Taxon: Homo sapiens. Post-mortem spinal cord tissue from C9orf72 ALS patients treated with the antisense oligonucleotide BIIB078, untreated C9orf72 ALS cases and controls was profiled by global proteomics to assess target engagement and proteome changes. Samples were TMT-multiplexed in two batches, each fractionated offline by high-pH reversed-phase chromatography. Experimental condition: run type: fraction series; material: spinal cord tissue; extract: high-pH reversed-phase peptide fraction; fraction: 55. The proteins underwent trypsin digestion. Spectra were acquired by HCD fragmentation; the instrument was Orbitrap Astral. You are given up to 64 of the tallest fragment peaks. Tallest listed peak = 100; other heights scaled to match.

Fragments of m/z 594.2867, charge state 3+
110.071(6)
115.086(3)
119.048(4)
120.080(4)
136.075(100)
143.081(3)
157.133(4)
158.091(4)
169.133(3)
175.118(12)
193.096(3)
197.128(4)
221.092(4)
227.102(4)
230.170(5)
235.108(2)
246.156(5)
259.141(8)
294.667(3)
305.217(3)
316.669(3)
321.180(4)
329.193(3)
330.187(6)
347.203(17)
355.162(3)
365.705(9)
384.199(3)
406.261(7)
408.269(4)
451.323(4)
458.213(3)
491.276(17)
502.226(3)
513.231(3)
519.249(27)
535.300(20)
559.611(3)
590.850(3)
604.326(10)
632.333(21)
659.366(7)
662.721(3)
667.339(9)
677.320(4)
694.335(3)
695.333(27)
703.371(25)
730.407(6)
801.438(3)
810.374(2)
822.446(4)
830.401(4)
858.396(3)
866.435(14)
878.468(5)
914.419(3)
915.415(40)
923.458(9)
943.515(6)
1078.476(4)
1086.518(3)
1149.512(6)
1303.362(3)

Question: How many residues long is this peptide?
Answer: It contains 13 residues.

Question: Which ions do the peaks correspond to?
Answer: immonium Y 136.075, b5 915.415, y5 519.249, b3 695.333, y7 703.371, y6 632.333, b2 535.300, y3 347.203, y8 866.435, y1 175.118, y9 923.458, a3 667.339, y2-NH3 259.141, b1 406.261, b7 1149.512, internal YG 221.092, a4 830.401, b6 1078.476, y1-NH3 158.091, b3-H2O 677.320, y6 2+ 316.669, b4 858.396, y5-NH3 502.226, internal YG-CO 193.096, y10 1086.518, y3-H2O 329.193, internal YA 235.108

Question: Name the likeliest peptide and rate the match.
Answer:
1. (+304.21)-TEC(+57.02)YGYALGDATR | 0.99

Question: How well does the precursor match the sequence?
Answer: The theoretical value, m/z 594.2880, yields a relative error of -2.2 ppm.